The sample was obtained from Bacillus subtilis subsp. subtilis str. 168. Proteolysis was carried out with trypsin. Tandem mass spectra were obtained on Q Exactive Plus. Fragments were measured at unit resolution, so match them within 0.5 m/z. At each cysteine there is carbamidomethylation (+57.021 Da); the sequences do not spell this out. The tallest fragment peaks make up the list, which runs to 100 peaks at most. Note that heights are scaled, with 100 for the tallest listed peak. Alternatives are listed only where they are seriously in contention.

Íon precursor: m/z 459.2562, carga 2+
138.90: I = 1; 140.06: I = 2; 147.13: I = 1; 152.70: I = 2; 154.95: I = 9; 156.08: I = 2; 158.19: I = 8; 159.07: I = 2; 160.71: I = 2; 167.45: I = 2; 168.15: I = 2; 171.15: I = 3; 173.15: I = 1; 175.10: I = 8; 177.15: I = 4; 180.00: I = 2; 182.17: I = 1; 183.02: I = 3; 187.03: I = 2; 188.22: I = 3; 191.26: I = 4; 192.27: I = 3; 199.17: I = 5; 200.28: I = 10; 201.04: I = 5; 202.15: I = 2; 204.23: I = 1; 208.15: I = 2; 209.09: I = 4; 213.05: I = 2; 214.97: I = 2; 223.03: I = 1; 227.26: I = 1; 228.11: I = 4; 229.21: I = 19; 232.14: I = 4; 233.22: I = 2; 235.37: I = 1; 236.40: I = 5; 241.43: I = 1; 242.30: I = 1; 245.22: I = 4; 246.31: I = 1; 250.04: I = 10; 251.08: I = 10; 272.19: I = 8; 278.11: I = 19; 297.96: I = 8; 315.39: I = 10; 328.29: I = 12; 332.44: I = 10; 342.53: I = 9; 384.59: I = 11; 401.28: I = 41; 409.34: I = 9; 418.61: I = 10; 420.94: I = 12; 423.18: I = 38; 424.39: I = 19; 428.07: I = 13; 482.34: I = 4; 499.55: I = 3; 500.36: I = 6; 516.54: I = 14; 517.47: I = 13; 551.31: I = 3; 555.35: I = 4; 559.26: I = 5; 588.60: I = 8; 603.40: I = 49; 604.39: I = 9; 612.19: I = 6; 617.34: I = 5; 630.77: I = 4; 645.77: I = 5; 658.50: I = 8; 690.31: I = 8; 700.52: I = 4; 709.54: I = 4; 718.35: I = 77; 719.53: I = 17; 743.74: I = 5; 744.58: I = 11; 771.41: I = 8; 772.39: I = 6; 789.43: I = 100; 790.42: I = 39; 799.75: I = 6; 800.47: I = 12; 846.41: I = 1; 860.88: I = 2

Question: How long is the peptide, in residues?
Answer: 8 residues.

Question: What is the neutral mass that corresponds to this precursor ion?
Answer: 916.498 Da, which is the difference m/z − 1.00728 multiplied by 2.

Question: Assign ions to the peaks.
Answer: 175.10 = y1 +R; 401.28 = y3 +LL; 516.54 = y4 +D; 603.40 = y5 +S; 718.35 = y6 +D; 789.43 = y7 +A; 200.28 = b2 +KA; 315.39 = b3 +D; 158.19 = y1-NH3; 700.52 = y6-H2O; 771.41 = y7-H2O; 500.36 = b5-NH3; 604.39 = y5 13C; 719.53 = y6 13C; 790.42 = y7 13C

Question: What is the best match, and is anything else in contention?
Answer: KADSDLLR
Reliability: 0.99

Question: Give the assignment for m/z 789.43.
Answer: mz=789.43; ion=y7; description=the last 7 residues (ADSDLLR), charge 1+

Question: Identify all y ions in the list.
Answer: y1, y3, y4, y5, y6 and y7.